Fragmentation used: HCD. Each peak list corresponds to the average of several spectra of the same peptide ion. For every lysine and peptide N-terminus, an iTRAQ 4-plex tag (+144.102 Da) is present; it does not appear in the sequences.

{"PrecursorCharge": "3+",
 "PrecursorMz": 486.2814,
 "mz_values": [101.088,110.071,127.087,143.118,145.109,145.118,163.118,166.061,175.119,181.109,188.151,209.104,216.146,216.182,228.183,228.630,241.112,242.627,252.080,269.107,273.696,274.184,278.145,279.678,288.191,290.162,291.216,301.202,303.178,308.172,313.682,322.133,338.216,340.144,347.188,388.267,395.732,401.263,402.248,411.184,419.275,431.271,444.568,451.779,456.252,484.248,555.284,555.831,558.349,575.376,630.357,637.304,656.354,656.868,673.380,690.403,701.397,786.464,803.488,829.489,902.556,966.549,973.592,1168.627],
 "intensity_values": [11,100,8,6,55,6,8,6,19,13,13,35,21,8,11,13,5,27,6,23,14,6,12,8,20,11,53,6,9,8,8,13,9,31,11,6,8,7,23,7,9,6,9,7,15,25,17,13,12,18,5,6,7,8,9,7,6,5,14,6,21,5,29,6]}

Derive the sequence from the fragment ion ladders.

The precursor sits at m/z 486.2814 with charge 3+, so the neutral mass is 1455.822 Da.

Reading from the C-terminal end, the y series starts at water plus a proton (19.018):
y1 291.216: +272.198 = K(+144.10)
y2 419.275: +128.059 = Q
y3 575.376: +156.101 = R
y4 690.403: +115.027 = D
y5 803.488: +113.085 = L/I
y6 902.556: +99.068 = V
y7 973.592: +71.036 = A
Mass difference, last y ion to MH+: 483.24 = an unassigned stretch

b ions: N-terminus first, starting mass one proton (1.007):
b1 216.146: +215.139 = A with the terminal +144.10
b2 347.188: +131.042 = M
b3 484.248: +137.060 = H
b4 555.284: +71.036 = A

We match the spectrum to AMHAVIDRQK, calculated mass 1455.822 Da. Note that the steps do not separate L from I.

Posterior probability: 99%
Assignments:
110.07 → imm H
145.11 → tag ion
181.11 → int HA-CO
188.15 → a1
209.10 → int HA
216.15 → b1
241.11 → int MH-CO
242.63 → b3(2+)
269.11 → int MH
278.15 → b4(2+)
279.68 → y3-NH3(2+)
288.19 → y3(2+)
291.22 → y1
308.17 → int HAV
340.14 → int MHA
347.19 → b2
401.26 → y2-H2O
402.25 → y5(2+)
419.28 → y2
451.78 → y6(2+)
456.25 → a3
484.25 → b3
555.28 → b4
555.83 → y8(2+)
558.35 → y3-NH3
575.38 → y3
673.38 → y4-NH3
690.40 → y4
786.46 → y5-NH3
803.49 → y5
902.56 → y6
973.59 → y7